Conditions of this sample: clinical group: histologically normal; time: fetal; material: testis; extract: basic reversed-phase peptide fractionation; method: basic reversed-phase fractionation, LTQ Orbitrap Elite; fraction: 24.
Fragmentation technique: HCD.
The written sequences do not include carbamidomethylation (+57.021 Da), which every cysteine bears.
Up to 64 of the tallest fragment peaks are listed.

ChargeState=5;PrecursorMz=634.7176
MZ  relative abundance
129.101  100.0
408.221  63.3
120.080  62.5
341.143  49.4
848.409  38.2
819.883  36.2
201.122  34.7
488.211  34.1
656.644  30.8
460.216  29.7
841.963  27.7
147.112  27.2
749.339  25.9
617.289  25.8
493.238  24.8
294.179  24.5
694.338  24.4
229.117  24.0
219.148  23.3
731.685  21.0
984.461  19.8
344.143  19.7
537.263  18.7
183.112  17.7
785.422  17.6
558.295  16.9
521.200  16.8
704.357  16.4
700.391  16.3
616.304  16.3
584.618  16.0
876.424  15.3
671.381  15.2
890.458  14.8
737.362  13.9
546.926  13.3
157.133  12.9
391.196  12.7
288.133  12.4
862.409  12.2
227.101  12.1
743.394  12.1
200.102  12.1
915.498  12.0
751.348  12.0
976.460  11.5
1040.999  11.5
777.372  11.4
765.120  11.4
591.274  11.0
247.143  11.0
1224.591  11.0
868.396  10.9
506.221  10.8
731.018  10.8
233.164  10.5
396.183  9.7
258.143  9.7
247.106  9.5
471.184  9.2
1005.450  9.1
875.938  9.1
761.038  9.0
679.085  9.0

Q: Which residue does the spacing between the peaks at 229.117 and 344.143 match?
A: The spacing of 115.026 matches aspartate (D), whose residue mass is 115.027.

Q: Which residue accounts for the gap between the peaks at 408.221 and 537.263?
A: The two peaks differ by 129.042; this matches glutamate (E), residue mass 129.043.

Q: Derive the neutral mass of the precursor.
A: It is 3168.552 Da, since (m/z − 1.00728) × 5 gives that value.

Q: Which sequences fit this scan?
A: LDDLKGTFAQLSELHCDKLHVDPENFK, 99%

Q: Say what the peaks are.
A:
147.112 y1
294.179 y2
408.221 y3
537.263 y4
749.339 y6
848.409 y7
493.238 y8²⁺
751.348 y12²⁺
819.883 y13²⁺
546.926 y13³⁺
876.424 y14²⁺
584.618 y14³⁺
984.461 y16²⁺
656.644 y16³⁺
1040.999 y17²⁺
694.338 y17³⁺
862.409 y22³⁺
229.117 b2
344.143 b3
743.394 b7
890.458 b8
129.101 y1-H2O
391.196 y3-NH3
616.304 y5-H2O
617.289 y5-NH3
201.122 a2
200.102 int. AQ
227.101 int. PE
341.143 int. PEN
488.211 int. PENF
120.080 imm F

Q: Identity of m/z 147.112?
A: m/z 147.112 is identified as y1, representing the last residue (K), charge 1+.

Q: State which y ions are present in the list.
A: y1, y2, y3, y4, y6, y7, y8, y12, y13, y14, y16, y17 and y22.